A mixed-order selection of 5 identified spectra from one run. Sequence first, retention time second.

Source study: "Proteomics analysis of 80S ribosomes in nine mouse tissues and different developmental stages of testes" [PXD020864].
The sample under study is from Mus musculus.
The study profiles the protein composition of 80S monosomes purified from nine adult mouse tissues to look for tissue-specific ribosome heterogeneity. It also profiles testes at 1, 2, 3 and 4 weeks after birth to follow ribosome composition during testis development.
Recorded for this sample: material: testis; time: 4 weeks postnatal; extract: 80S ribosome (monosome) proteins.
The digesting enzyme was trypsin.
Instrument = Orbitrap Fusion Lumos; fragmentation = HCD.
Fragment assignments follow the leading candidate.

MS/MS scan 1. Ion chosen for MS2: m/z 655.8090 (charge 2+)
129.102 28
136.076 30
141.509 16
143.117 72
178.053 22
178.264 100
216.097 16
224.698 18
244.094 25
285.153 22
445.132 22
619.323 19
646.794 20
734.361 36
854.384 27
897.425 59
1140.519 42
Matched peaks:
619.323  y5
734.361  y6
897.425  y7
1140.519  y9
285.153  b3
129.102  y1-H2O
143.117  a2
646.794  precursor-H2O++
216.097  NE-CO internal
244.094  NE internal
136.076  Imm-Y
Best candidate: AVNEYDETLEK
Probability: 0.99
Eluted at 33.3 min

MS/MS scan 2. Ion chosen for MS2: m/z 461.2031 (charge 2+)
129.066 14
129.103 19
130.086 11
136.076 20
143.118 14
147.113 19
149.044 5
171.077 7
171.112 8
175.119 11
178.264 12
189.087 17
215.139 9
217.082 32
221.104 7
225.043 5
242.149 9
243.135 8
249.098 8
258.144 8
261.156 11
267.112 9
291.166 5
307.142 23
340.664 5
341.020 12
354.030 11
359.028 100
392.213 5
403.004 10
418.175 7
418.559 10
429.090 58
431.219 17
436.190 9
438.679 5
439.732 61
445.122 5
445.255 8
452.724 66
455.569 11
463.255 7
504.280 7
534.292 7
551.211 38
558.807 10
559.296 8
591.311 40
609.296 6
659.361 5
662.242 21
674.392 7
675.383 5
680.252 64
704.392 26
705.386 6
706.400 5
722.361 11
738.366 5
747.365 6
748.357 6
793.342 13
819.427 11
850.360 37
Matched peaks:
147.113  y1
307.142  y2
436.190  y3
551.211  y4
680.252  y5
793.342  y6
850.360  y7
129.066  b2
242.149  b3
129.103  y1-H2O
130.086  y1-NH3
418.175  y3-H2O
662.242  y5-H2O
Best candidate: AGLEDEC[Carbamidomethyl]K
Probability: 0.99
Likely also present: TDLGAATGSK [z=2] - b2 217.082, y3 291.166, y4 392.213, y6 534.292, y7 591.311, y8 704.392
Eluted at 13.1 min

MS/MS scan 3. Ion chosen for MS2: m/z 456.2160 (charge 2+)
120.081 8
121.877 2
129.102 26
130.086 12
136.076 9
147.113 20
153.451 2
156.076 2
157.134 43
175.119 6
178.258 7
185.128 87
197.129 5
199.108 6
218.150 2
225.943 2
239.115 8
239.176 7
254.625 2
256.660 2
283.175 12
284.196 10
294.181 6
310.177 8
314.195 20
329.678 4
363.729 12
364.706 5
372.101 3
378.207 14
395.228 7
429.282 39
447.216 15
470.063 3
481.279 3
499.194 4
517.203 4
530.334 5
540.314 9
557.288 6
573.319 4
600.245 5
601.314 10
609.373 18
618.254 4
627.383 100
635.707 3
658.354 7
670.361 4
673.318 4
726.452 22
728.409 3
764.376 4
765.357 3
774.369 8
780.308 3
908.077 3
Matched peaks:
147.113  y1
294.181  y2
395.228  y3
673.318  y5
774.369  y6
239.115  b2
517.203  b4
618.254  b5
129.102  y1-H2O
130.086  y1-NH3
378.207  y3-NH3
499.194  b4-H2O
600.245  b5-H2O
447.216  precursor-H2O++
120.081  Imm-F
136.076  Imm-Y
Best candidate: HTYDTFK
Probability: 0.99
Likely also present: ALVPTPGKK [z=2] - b2 185.128, b3 284.196, y4 429.282, y6 627.383, y7 726.452
Eluted at 13.9 min

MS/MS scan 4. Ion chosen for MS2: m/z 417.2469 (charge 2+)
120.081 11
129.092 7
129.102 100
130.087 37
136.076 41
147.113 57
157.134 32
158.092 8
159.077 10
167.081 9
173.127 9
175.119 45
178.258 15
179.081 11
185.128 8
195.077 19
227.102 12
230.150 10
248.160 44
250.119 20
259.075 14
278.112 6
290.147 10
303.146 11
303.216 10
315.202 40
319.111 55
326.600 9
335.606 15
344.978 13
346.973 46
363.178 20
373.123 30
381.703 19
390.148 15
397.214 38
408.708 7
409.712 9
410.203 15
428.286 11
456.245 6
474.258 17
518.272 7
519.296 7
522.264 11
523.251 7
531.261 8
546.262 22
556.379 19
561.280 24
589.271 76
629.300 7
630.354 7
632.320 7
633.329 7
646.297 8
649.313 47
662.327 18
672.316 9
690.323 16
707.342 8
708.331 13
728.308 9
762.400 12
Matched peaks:
147.113  y1
315.202  y3
428.286  y4
556.379  y5
278.112  b2
519.296  b4
129.102  y1-H2O
130.087  y1-NH3
250.119  a2
136.076  Imm-Y
Best candidate: NYKIPAK
Probability: 0.90
Eluted at 11.8 min

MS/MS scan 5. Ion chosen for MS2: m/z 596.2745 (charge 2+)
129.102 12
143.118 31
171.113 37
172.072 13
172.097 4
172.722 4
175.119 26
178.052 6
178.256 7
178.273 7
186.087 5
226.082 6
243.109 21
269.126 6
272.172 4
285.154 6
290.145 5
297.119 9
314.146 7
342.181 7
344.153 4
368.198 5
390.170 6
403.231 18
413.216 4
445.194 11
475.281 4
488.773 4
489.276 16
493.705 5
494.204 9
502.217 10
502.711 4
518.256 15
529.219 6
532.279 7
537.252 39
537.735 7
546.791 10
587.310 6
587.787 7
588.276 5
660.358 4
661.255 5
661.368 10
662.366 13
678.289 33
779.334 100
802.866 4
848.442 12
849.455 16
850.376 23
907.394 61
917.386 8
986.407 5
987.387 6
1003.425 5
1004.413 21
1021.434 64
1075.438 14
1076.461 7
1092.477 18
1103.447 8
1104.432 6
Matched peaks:
175.119  y1
290.145  y2
403.231  y3
518.256  y4
678.289  y5
779.334  y6
390.170  y6++
850.376  y7
907.394  y8
1021.434  y9
1092.477  y10
171.113  b2
285.154  b3
342.181  b4
413.216  b5
661.255  y5-NH3
445.194  y8-H2O++
1003.425  y9-H2O
1004.413  y9-NH3
502.217  y9-H2O++
502.711  y9-NH3++
1075.438  y10-NH3
537.735  y10-H2O++
143.118  a2
172.072  NG internal
186.087  AN internal
243.109  ANG internal
314.146  ANGA internal
Best candidate: VANGATC[Carbamidomethyl]DLDR
Probability: 0.99
Eluted at 17.8 min